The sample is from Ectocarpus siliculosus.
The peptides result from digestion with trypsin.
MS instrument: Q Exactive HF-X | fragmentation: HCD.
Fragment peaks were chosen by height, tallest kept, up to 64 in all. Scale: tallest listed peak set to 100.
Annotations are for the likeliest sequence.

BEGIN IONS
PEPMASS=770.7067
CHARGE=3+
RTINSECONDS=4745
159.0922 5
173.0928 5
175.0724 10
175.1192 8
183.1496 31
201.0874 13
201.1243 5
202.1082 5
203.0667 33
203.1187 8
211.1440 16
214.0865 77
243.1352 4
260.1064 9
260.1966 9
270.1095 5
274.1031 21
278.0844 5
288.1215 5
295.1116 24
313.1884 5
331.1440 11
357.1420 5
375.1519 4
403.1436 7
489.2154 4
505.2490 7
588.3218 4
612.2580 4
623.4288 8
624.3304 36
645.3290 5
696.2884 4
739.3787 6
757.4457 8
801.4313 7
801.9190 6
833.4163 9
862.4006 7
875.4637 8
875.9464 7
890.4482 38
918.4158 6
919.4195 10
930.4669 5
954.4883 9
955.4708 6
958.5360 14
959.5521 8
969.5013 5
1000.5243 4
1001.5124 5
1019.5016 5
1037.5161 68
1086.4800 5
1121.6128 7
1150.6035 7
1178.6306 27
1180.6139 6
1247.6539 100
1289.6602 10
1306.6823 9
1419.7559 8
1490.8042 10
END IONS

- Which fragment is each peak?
  260.1966 y2+, 623.4288 y5+, 958.5360 y8+, 1121.6128 y9+, 1178.6306 y10+, 1306.6823 y11+, 1419.7559 y12+, 1490.8042 y13+, 875.4637 y15++, 954.4883 y17++, 203.0667 b2+, 274.1031 b3+, 403.1436 b4+, 1289.6602 y11-NH3+, 645.3290 y11-NH3++, 801.4313 y14-NH3++, 175.0724 a2+, 375.1519 a4+, 270.1095 int(AES-H2O), 288.1215 int(AES), 313.1884 int(QAL), 331.1440 int(AMQ)

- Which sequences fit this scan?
  SDAESAMQALQGYGYDHLILK
Posterior probability: 99%
Lower-ranked matches: n/a

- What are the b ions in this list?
  b2, b3 and b4.

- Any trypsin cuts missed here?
  Count: 0.

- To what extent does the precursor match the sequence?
  The mass error is -0.7 ppm, as the calculated m/z is 770.7072.

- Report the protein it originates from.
  Initiation factor eIF3 g subunit (EIF3g, D8LTT6), residues 200 to 220.